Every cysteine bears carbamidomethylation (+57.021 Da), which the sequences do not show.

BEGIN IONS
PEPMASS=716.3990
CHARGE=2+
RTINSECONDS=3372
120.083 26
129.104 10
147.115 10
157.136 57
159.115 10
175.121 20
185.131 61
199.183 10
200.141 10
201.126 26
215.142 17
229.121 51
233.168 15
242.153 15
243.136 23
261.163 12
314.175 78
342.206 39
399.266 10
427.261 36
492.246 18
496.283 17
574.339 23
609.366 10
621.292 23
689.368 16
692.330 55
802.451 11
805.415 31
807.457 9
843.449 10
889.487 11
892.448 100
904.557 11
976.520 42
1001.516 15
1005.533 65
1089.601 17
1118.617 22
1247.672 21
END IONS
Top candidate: AIEILSLAESTER
Probability correct: 0.99
Mods: none; Calculated mass: 1430.7617 Da; Mass error: +15.2 ppm; Explained intensity: 63%; Cleavages seen: 9 of 12; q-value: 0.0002; Measured neutral mass: 1430.783 Da; Residues whose order the peaks leave open: A1-I2, S10-E12
Matched peaks:
- a2, 157.14
- y1, 175.12
- b2, 185.13
- int(LS), 201.13
- int(IE-CO), 215.14
- int(IE), 243.14
- b3, 314.18
- a4, 399.27
- b4, 427.26
- y4, 492.25
- b6-H2O, 609.37
- y5, 621.29
- y6, 692.33
- y7, 805.42
- y8, 892.45
- y9, 1005.53
- y10, 1118.62
- y11, 1247.67

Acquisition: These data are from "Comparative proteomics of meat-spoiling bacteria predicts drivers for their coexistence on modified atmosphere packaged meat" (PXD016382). Recorded for this sample: material: bacterial cells; medium: meat simulation medium; time: exponential growth phase. Digestion of the proteins employed trypsin. Data were collected with HCD fragmentation on Q Exactive HF-X.